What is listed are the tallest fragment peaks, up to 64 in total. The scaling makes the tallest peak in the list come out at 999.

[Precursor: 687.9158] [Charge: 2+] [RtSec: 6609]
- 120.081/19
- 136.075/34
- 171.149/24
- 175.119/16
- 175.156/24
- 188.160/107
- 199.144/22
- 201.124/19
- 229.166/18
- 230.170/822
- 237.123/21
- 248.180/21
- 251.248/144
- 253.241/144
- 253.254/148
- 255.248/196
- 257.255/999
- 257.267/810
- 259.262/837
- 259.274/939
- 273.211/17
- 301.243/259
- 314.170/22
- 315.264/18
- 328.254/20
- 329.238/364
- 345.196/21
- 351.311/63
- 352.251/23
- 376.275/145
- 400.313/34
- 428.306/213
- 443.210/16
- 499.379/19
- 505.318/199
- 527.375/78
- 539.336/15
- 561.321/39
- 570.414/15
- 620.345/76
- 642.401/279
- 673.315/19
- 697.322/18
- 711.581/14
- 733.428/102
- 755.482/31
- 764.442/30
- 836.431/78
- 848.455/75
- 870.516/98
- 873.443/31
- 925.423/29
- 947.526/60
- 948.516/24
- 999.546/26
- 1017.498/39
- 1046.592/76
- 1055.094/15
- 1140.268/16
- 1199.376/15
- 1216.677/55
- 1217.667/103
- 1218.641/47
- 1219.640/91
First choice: (+229.16)-VVVDIDEK(+229.16) [near certain]
Mods: a TMT 6/10/11-plex tag on the N-terminus and a TMT 6/10/11-plex tag on K8; Calculated mass: 1373.8172 Da; Precursor mass error: -0.1 ppm; Matched intensity: 36%; Precursor neutral mass: 1373.817 Da
Identified fragments: 230.170: cleaved tag | 301.243: a1 | 314.170: internal VVD | 329.238: b1 | 376.275: y1 | 400.313: a2 | 428.306: b2 | 443.210: internal VDID | 499.379: a3 | 505.318: y2 | 527.375: b3 | 620.345: y3 | 642.401: b4 | 733.428: y4 | 755.482: b5 | 848.455: y5 | 870.516: b6 | 947.526: y6 | 999.546: b7 | 1046.592: y7

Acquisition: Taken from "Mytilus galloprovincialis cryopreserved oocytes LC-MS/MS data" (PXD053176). The sample under study is from Mytilus galloprovincialis. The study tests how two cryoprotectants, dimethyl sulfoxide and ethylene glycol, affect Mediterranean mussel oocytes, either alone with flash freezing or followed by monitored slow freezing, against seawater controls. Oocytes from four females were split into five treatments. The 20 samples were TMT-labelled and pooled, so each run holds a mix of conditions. Sample conditions: material: oocytes; multiplexed conditions: seawater control, DMSO 1.5 M, ethylene glycol 1.5 M, each cryoprotectant with flash freezing or monitored slow freezing; fraction: 3. Enzyme: trypsin. The data come from LTQ Orbitrap Elite.